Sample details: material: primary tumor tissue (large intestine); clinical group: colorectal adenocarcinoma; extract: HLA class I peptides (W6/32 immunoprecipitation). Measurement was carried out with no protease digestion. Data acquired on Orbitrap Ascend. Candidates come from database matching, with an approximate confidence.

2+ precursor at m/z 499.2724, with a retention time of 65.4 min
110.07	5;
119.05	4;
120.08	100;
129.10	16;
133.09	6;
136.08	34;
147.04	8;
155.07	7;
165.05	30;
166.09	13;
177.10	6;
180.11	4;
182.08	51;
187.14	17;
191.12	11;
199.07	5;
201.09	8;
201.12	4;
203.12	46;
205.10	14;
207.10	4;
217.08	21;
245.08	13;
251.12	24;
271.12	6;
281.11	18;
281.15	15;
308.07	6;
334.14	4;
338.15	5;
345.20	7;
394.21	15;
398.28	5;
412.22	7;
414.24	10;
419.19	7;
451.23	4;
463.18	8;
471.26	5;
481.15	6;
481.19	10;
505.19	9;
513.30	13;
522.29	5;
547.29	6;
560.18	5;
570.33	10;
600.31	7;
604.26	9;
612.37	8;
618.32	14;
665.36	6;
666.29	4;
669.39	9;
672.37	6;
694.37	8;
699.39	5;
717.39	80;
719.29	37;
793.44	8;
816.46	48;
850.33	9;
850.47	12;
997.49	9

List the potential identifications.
{"FGVDKAVVY": 0.99}

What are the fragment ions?
Imm-F: 120.08
Imm-Y: 136.08
a2: 177.10
y1: 182.08
b2: 205.10
y2: 281.15
KAVV internal: 398.28
VDKA internal: 414.24
b4: 419.19
b5: 547.29
b6-H2O: 600.31
b6: 618.32
y6: 694.37
b7-H2O: 699.39
b7: 717.39
y7: 793.44
b8: 816.46
y8: 850.47

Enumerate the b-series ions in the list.
b2, b4, b5, b6, b7 and b8.

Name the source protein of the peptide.
Integrin alpha-5 (ITGA5, P08648), residues 479 to 487.

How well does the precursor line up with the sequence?
Expected m/z 499.2713; deviation +2.2 ppm.

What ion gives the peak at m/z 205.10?
m/z 205.10 is labelled b2, which refers to the first 2 residues (FG), charge 1+.